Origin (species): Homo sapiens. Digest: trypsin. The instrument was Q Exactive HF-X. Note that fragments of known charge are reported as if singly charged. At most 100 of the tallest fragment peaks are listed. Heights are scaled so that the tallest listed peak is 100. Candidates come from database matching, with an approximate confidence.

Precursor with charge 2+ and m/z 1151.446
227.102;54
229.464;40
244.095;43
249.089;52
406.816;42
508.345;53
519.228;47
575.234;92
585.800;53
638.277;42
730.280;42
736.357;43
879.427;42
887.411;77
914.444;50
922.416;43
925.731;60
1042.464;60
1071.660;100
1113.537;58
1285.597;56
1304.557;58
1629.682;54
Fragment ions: y5 at 575.234; b7 at 736.357; b9 +DA at 922.416; b15-H3PO4 at 1629.682
First choice: GHLDAELDAYM(ox)AQT(ph)DPETND (prob. 0.55); else other (prob. 0.45)